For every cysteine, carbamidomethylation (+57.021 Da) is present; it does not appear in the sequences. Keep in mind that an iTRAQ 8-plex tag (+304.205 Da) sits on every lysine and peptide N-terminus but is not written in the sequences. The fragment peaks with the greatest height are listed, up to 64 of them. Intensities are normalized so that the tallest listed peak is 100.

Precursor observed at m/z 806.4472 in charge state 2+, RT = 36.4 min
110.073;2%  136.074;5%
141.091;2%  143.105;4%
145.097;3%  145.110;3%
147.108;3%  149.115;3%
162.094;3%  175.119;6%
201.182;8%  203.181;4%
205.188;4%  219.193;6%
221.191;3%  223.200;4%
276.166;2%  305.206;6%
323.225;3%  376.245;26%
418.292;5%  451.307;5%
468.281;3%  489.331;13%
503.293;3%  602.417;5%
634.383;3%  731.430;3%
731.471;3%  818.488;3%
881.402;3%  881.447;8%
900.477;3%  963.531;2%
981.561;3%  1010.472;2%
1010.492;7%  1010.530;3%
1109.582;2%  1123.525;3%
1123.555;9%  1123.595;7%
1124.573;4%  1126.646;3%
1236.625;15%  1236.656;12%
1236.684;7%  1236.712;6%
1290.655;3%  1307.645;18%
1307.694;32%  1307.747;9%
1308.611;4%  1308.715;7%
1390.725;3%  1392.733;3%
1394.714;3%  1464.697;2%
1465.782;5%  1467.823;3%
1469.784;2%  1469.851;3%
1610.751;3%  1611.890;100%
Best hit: ALIESYQNLTR (prob. 0.99)
Modifications: only the fixed ones
Chemical formula: C64[13C]7H118N19[15N]O22
Theoretical neutral mass: 1610.8935 Da
Source protein: Abl interactor 1 (ABI1, A0ABI7YS12)
Precursor neutral mass: 1610.880 Da
Residues whose order the peaks leave open: N8-L9
Fragment assignments: imm Y at 136.074 | y1 at 175.119 | y2 at 276.166 | b1 at 376.245 | b2 at 489.331 | y4 at 503.293 | b3 at 602.417 | b4 at 731.471 | b5 at 818.488 | y7 at 881.447 | b6-H2O at 963.531 | b6 at 981.561 | y8 at 1010.492 | y9 at 1123.555 | y10 at 1236.656 | p at 1611.890

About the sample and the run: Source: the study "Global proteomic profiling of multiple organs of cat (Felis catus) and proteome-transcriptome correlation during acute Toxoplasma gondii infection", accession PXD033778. This sample is of Felis catus origin. Sample details: time: 7 days post-infection. Proteins were proteolysed with trypsin. Data were collected on TripleTOF 5600.